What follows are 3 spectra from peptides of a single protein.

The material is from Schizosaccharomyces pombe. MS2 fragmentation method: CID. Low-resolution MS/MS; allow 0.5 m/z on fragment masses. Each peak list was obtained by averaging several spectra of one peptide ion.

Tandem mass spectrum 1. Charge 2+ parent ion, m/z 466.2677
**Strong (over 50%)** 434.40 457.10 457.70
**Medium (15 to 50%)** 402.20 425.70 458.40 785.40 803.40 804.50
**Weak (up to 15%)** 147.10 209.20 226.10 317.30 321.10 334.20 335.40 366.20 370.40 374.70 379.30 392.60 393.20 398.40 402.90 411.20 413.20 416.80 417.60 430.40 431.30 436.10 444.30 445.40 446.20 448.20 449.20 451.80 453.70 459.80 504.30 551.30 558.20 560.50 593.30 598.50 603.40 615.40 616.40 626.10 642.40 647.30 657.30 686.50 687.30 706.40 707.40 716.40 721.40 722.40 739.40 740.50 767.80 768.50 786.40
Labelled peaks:
ion	m/z
y1	147.10
y3	317.30
y5	593.30
y6	706.40
y7	803.40
y7^2	402.20
b2	226.10
b5	615.40
b6	686.50
b7	785.40
precursor-H2O^2	457.70
b5 M+1	616.40
y6 M+1	707.40
y7 M+1	804.50
Suggested sequence: KPLM[Oxidation]EAVK
Certainty: 0.99

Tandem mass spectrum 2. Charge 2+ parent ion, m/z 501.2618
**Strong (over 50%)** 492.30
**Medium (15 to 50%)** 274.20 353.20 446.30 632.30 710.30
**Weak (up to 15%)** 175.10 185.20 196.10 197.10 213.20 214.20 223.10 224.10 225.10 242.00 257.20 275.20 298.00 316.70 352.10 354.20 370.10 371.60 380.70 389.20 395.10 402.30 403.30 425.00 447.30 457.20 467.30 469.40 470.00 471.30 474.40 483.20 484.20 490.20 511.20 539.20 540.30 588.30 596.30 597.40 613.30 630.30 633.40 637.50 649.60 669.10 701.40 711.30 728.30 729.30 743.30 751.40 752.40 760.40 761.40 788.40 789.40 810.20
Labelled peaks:
ion	m/z
y1	175.10
y2	274.20
y3	389.20
y4	446.30
y5	632.30
y6	760.40
y6^2	380.70
b2	242.00
b3	370.10
b6	728.30
y6-NH3	743.30
b3-H2O	352.10
b3-NH3	353.20
b4-NH3	539.20
b5-NH3	596.30
b6-H2O	710.30
precursor-H2O^2	492.30
b3-NH3 M+1	354.20
y4 M+1	447.30
b4-NH3 M+1	540.30
b5-NH3 M+1	597.40
y5 M+1	633.40
b6 M+1	729.30
y6 M+1	761.40
Suggested sequence: QLQWGDVR
Certainty: 0.99

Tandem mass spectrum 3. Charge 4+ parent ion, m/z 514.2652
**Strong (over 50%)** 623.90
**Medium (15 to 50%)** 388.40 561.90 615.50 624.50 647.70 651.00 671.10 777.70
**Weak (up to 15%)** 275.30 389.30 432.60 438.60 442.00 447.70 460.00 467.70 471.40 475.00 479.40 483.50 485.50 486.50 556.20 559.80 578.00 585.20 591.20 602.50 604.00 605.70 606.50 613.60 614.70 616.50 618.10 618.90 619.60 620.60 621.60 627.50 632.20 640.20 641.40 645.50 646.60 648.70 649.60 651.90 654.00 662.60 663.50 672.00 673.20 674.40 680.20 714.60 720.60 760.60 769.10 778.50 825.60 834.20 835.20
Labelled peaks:
ion	m/z
y3	275.30
y4	388.40
y6	615.50
y9^2	471.40
y14^3	561.90
y15^3	623.90
y16^3	647.70
b9^2	614.70
b11^2	720.60
b12^2	777.70
b13^2	834.20
y12^2 or b10^2	671.10
y4 M+1	389.30
y6 M+1	616.50
Suggested sequence: NAWWRDM[Oxidation]HNLVNILAGK
Certainty: 0.98

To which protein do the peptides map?
ATP-dependent 6-phosphofructokinase (pfk1, O42938).

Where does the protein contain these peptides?
QLQWGDVR (246-253), KPLMEAVK (526-533), NAWWRDMHNLVNILAGK (922-938).

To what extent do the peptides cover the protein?
33 of the 942 residues, or 4%.